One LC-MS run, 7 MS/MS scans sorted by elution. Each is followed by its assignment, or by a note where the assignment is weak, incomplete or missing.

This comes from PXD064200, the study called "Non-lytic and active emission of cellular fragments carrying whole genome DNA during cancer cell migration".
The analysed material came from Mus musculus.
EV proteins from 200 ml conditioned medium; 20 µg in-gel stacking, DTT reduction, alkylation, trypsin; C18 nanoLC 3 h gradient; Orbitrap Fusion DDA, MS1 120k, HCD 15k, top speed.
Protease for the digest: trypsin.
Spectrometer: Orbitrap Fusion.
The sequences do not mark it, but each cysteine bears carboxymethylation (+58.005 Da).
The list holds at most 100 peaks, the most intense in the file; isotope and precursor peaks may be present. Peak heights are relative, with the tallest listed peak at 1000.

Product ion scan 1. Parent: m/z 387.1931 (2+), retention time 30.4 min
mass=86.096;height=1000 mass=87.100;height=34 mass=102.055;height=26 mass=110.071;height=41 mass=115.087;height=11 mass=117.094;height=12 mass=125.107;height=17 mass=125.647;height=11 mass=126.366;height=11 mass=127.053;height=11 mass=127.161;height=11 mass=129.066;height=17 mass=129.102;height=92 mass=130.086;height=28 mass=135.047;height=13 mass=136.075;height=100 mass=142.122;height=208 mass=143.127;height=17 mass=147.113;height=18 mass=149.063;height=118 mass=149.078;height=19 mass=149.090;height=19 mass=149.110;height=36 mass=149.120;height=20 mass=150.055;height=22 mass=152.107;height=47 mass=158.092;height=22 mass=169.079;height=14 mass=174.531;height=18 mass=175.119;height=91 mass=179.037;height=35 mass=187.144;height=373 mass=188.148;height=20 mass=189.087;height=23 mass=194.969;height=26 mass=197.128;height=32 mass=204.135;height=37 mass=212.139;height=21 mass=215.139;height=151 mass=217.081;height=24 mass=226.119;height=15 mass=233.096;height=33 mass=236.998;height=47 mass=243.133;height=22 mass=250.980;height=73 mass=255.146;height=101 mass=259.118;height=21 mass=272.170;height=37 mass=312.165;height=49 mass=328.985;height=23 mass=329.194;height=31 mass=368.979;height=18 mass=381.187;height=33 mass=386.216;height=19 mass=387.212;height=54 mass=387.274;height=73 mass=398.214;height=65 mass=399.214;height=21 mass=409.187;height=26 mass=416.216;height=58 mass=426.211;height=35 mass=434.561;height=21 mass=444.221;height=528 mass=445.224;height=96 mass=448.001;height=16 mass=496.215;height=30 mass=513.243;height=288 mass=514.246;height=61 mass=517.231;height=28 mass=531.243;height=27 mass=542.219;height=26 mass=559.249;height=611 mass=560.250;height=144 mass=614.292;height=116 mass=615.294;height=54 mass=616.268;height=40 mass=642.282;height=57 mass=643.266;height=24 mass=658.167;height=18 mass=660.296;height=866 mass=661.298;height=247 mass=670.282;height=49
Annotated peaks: 175.119 [y(1)+]; 272.170 [y(2)+]; 329.194 [y(3)+]; 444.221 [y(4)+]; 559.249 [y(5)+]; 660.296 [y(6)+]; 215.139 [b(2)+]; 158.092 [y(1)-NH3+]; 255.146 [y(2)-NH3+]; 312.165 [y(3)-NH3+]; 426.211 [y(4)-H2O+]; 542.219 [y(5)-NH3+]; 642.282 [y(6)-H2O+]; 643.266 [y(6)-NH3+]; 197.128 [b(2)-H2O+]; 187.144 [a(2)+]; 189.087 [internal-TD-CO]; 217.081 [internal-TD]; 86.096 [imm. L/I]; 87.100 [imm. L/I iso1]; 188.148 [a(2)+ iso1]; 445.224 [y(4)+ iso1]; 560.250 [y(5)+ iso1]; 661.298 [y(6)+ iso1]
Top candidate: ITDS[Formyl]GPR
Est. probability: 90%
Competing matches: none found
Formula: C31H52N10O13 | Calculated monoisotopic mass: 772.3715 Da | Precursor error: +0.1 ppm | Matched intensity: 66%

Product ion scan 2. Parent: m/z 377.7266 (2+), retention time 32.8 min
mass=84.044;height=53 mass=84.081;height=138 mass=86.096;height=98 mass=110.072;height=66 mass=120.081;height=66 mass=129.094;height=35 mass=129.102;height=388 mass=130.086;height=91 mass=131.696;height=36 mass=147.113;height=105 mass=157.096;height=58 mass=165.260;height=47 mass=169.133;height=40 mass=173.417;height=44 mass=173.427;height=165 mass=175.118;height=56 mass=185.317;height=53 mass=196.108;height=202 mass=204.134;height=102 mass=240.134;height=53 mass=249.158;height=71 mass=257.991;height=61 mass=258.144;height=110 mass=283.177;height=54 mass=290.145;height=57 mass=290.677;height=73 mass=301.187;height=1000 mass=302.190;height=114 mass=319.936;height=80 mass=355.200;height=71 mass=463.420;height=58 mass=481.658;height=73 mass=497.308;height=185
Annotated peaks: 147.113 [y(1)+]; 204.134 [y(2)+]; 301.187 [y(3)+]; 497.308 [y(5)+]; 249.158 [y(5)++]; 157.096 [b(1)+]; 258.144 [b(2)+]; 355.200 [b(3)+]; 130.086 [y(1)-NH3+]; 283.177 [y(3)-H2O+]; 290.677 [y(6)-H2O++]; 240.134 [b(2)-H2O+]; 129.102 [a(1)+]; 84.081 [imm. K-NH3]; 302.190 [y(3)+ iso1]
Top candidate: [Formyl]-KTPVPGK
Est. probability: 75%
Competing matches: KT[Formyl]PVPGK (10%); K[Formyl]TPVPGK (5%)
Same sequence; the site is what is uncertain.

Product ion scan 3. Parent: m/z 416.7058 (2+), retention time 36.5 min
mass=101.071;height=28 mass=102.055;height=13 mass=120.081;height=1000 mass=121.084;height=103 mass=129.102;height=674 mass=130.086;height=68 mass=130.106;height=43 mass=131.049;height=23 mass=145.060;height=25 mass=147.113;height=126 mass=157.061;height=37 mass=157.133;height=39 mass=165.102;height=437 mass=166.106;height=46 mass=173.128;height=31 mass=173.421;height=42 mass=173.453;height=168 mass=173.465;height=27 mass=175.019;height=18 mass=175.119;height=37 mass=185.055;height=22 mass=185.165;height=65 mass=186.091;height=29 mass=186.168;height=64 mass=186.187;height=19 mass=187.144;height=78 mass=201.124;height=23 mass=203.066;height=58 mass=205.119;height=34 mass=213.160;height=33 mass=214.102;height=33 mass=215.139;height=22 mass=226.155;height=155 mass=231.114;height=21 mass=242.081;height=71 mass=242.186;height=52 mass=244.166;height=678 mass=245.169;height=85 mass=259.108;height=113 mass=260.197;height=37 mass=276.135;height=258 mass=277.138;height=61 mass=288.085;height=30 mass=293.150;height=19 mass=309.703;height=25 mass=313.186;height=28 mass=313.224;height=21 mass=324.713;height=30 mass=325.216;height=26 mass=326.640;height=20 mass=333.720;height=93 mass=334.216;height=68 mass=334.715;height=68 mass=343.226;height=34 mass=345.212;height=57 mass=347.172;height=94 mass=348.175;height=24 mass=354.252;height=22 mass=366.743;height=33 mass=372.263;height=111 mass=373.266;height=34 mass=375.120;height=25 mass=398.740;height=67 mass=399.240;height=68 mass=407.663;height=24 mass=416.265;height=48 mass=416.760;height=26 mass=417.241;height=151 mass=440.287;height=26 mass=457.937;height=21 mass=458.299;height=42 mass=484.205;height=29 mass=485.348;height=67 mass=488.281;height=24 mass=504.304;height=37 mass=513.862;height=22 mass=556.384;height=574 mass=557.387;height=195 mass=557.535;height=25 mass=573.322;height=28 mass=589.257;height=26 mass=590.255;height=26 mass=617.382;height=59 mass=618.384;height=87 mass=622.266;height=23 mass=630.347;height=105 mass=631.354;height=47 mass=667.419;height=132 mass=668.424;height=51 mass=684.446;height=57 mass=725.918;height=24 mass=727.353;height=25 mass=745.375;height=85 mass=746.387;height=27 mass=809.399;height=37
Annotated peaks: 147.113 [y(1)+]; 244.166 [y(2)+]; 345.212 [y(3)+]; 458.299 [y(4)+]; 573.322 [y(5)+]; 630.347 [y(6)+]; 745.375 [y(7)+]; 203.066 [b(2)+]; 375.120 [b(4)+]; 589.257 [b(6)+]; 129.102 [y(1)-H2O+]; 130.086 [y(1)-NH3+]; 226.155 [y(2)-H2O+]; 440.287 [y(4)-H2O+]; 727.353 [y(7)-H2O+]; 185.055 [b(2)-H2O+]; 242.081 [b(3)-H2O+]; 288.085 [internal-N[Deamidated]GD]; 130.106 [y(1)-H2O+ iso1]; 245.169 [y(2)+ iso1]; 631.354 [y(6)+ iso1]
Top candidate: SN[Deamidated]GDLTPK
Est. probability: 99%
Competing matches: none found
Formula: C34H57N9O15 | Calculated monoisotopic mass: 831.3974 Da | Precursor error: -0.4 ppm | Matched intensity: 30%

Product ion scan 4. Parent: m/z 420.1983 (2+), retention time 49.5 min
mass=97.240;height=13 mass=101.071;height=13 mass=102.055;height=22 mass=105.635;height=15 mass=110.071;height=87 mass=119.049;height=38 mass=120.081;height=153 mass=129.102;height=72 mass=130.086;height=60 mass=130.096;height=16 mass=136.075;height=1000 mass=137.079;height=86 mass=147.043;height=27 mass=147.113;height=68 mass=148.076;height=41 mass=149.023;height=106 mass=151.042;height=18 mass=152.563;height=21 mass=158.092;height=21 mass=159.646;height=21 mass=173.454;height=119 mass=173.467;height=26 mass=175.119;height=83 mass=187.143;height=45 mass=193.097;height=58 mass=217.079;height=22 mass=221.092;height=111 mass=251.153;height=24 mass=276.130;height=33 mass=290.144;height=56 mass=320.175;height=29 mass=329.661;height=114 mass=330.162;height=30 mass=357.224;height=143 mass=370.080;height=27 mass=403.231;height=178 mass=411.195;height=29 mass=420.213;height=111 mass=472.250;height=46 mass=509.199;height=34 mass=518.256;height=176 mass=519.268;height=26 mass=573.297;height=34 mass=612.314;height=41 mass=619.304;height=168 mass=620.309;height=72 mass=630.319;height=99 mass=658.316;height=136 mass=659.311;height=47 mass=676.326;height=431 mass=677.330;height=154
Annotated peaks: 175.119 [y(1)+]; 290.144 [y(2)+]; 403.231 [y(3)+]; 518.256 [y(4)+]; 619.304 [y(5)+]; 676.326 [y(6)+]; 221.092 [b(2)+]; 158.092 [y(1)-NH3+]; 658.316 [y(6)-H2O+]; 329.661 [y(6)-H2O++]; 193.097 [a(2)+]; 411.195 [parent-H2O++]; 136.075 [imm. Y]; 137.079 [imm. Y iso1]; 330.162 [y(6)-H2O++ iso1]; 620.309 [y(5)+ iso1]; 677.330 [y(6)+ iso1]
Top candidate: YGTDLS[Formyl]R
Est. probability: 90%
Competing matches: none found
Formula: C35H54N10O14 | Calculated monoisotopic mass: 838.3821 Da | Precursor error: -0.1 ppm | Matched intensity: 63%

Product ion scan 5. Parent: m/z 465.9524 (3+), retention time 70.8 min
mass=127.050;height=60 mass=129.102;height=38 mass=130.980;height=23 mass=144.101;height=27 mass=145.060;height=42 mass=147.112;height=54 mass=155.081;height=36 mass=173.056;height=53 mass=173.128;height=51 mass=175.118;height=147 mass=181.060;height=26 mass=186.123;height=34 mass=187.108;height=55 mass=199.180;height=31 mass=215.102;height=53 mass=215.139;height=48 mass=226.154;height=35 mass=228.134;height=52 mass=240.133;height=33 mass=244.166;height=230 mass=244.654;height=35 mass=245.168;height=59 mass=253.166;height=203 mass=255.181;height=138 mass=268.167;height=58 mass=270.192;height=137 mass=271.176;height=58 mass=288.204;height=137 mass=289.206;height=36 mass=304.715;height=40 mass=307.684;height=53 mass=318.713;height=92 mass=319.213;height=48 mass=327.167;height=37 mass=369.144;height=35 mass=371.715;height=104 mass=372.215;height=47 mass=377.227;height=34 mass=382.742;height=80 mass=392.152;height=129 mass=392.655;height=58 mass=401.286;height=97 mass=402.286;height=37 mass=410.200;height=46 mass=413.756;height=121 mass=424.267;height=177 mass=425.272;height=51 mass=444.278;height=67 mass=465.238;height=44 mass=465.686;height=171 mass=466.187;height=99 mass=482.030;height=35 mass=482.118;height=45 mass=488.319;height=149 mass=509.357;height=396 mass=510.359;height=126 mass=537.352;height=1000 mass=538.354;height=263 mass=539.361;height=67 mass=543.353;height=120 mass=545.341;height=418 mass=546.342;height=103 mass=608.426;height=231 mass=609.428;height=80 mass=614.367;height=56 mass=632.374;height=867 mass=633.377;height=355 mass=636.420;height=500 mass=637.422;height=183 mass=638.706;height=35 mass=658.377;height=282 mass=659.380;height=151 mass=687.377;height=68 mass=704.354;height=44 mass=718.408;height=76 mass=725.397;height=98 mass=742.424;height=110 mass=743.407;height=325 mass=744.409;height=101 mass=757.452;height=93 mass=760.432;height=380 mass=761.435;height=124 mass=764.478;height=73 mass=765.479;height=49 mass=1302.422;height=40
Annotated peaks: 175.118 [y(1)+]; 288.204 [y(2)+]; 401.286 [y(3)+]; 488.319 [y(4)+]; 545.341 [y(5)+]; 632.374 [y(6)+]; 760.432 [y(7)+]; 270.192 [b(2)+]; 424.267 [b(4)+]; 537.352 [b(5)+]; 636.420 [b(6)+]; 318.713 [b(6)++]; 764.478 [b(7)+]; 382.742 [b(7)++]; 271.176 [y(2)-NH3+]; 614.367 [y(6)-H2O+]; 307.684 [y(6)-H2O++]; 742.424 [y(7)-H2O+]; 743.407 [y(7)-NH3+]; 371.715 [y(7)-H2O++]; 253.166 [b(2)-NH3+]; 509.357 [a(5)+]; 608.426 [a(6)+]; 127.050 [internal-SG-H2O]; 145.060 [internal-SG]; 155.081 [internal-PG]; 228.134 [internal-VQ]; 268.167 [internal-PGI]; 289.206 [y(2)+ iso1]; 319.213 [b(6)++ iso1]; 372.215 [y(7)-H2O++ iso1]; 402.286 [y(3)+ iso1]; 425.272 [b(4)+ iso1]; 510.359 [a(5)+ iso1]; 538.354 [b(5)+ iso1]; 539.361 [b(5)+ iso2]; 546.342 [y(5)+ iso1]; 609.428 [a(6)+ iso1]; 633.377 [y(6)+ iso1]; 637.422 [b(6)+ iso1]; 744.409 [y(7)-NH3+ iso1]; 761.435 [y(7)+ iso1]; 765.479 [b(7)+ iso1]
Top candidate: LRPGIVQSGSIIR
Est. probability: 99%
Competing matches: none found
Formula: C61H110N20O17 | Calculated monoisotopic mass: 1394.8358 Da | Precursor error: -0.3 ppm | Matched intensity: 72%

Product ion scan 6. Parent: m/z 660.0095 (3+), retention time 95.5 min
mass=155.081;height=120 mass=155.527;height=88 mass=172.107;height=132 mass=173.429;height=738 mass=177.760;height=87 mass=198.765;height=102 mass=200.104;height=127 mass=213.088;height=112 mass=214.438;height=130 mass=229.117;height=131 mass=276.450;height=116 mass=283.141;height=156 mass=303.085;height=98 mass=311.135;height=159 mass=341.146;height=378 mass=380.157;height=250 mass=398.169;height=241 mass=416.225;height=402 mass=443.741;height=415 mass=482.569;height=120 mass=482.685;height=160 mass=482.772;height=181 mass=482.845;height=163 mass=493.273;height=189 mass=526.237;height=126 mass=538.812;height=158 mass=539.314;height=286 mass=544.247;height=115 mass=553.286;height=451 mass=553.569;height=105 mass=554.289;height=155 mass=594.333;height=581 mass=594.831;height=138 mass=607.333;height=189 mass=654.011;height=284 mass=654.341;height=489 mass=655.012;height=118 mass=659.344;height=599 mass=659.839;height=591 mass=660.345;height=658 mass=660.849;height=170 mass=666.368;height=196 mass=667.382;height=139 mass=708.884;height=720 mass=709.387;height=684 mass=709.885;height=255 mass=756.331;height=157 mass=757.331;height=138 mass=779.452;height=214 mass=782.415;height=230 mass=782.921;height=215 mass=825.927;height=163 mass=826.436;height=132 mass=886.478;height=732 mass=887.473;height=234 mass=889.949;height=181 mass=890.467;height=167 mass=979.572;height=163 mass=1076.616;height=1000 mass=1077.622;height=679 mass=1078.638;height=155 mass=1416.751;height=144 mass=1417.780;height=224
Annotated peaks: 416.225 [y(4)+]; 553.286 [y(5)+]; 666.368 [y(6)+]; 779.452 [y(7)+]; 979.572 [y(9)+]; 1076.616 [y(10)+]; 538.812 [y(10)++]; 1416.751 [y(13)+]; 708.884 [y(13)++]; 782.415 [y(14)++]; 825.927 [y(15)++]; 889.949 [y(17)++]; 200.104 [b(2)+]; 594.333 [y(11)-NH3++]; 311.135 [b(4)-NH3+]; 398.169 [b(5)-NH3+]; 544.247 [b(6)-H2O+]; 756.331 [b(8)-H2O+]; 172.107 [a(2)+]; 654.011 [parent-H2O+++]; 654.341 [parent-NH3+++]; 155.081 [internal-GP]; 213.088 [internal-PD]; 341.146 [internal-PDQ]; 554.289 [y(5)+ iso1]; 594.831 [y(11)-NH3++ iso1]; 709.387 [y(13)++ iso1]; 709.885 [y(13)++ iso2]; 757.331 [b(8)-H2O+ iso1]; 782.921 [y(14)++ iso1]; 826.436 [y(15)++ iso1]; 1077.622 [y(10)+ iso1]
Top candidate: QAGASFPDQPSLLLHGPSR
Est. probability: 99%
Competing matches: none found
Formula: C87H136N26O27 | Calculated monoisotopic mass: 1977.0068 Da | Precursor error: -0.1 ppm | Matched intensity: 55%

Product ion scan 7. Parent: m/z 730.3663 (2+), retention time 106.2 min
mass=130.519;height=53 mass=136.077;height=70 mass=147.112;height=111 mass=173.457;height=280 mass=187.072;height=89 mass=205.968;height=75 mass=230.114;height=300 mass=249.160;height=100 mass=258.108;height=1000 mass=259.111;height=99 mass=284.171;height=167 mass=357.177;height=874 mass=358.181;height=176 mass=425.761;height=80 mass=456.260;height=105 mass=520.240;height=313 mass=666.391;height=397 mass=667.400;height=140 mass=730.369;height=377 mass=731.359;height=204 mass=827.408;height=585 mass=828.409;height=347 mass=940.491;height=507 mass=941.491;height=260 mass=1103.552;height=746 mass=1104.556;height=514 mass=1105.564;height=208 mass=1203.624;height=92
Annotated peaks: 147.112 [y(1)+]; 284.171 [y(2)+]; 456.260 [y(4)+]; 666.391 [y(6)+]; 827.408 [y(7)+]; 940.491 [y(8)+]; 1103.552 [y(9)+]; 187.072 [b(2)+]; 258.108 [b(3)+]; 357.177 [b(4)+]; 520.240 [b(5)+]; 230.114 [a(3)+]; 730.369 [parent++]; 136.077 [imm. Y]; 259.111 [b(3)+ iso1]; 358.181 [b(4)+ iso1]; 667.400 [y(6)+ iso1]; 828.409 [y(7)+ iso1]; 941.491 [y(8)+ iso1]; 1104.556 [y(9)+ iso1]; 1105.564 [y(9)+ iso2]
Top candidate: [Formyl]-TGAVYLCPLTAHK
Est. probability: 85%
Competing matches: none found
Formula: C65H102N16O20S | Calculated monoisotopic mass: 1458.7177 Da | Precursor error: +0.2 ppm | Matched intensity: 89%